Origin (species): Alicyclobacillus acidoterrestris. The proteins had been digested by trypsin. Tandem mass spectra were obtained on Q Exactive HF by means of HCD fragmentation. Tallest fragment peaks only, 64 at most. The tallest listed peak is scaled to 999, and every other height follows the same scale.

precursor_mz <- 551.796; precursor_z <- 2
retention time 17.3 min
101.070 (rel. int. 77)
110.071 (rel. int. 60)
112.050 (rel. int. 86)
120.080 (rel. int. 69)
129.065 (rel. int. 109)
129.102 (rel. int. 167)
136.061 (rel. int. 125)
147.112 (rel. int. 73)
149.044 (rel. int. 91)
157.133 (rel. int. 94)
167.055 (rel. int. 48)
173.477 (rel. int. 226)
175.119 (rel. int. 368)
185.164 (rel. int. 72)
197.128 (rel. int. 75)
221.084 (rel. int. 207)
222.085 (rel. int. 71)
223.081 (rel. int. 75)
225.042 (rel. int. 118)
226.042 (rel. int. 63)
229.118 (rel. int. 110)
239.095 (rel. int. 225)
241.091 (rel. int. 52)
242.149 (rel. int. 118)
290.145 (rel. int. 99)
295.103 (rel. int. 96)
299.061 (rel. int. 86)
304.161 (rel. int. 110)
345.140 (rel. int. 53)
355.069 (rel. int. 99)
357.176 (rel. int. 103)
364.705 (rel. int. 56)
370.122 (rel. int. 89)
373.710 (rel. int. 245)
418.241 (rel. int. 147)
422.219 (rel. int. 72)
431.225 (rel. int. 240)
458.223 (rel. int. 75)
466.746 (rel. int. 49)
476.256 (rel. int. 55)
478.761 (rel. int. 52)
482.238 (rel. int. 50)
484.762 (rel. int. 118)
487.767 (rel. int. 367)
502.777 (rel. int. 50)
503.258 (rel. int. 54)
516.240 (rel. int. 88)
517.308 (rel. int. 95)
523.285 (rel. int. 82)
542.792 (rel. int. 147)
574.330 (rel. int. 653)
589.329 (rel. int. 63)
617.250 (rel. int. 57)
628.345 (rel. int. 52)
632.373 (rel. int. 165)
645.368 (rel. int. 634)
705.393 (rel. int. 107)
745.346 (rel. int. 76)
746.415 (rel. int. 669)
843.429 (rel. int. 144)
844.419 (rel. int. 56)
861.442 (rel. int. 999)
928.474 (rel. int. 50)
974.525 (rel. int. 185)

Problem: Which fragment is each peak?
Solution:
- a2, 101.070
- b2, 129.065
- y1, 175.119
- int(LD), 229.118
- b3, 242.149
- y2, 290.145
- int(DTAG), 345.140
- b4, 357.176
- y7-H2O(2+), 364.705
- y7(2+), 373.710
- y3, 418.241
- y8-H2O(2+), 422.219
- y8(2+), 431.225
- b5, 458.223
- y9-H2O(2+), 478.761
- y9(2+), 487.767
- y4, 517.308
- y10(2+), 523.285
- precursor-H2O(2+), 542.792
- y5, 574.330
- y6-NH3, 628.345
- y6, 645.368
- y7, 746.415
- y8-H2O, 843.429
- y8-NH3, 844.419
- y8, 861.442
- b10, 928.474
- y9, 974.525

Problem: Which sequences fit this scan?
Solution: GALDTAGVKDR 99%

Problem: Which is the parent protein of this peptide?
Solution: Small ribosomal subunit protein uS12 (rpsL, T0BYK5), residues 113 to 123.

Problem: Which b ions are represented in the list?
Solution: b2, b3, b4, b5 and b10.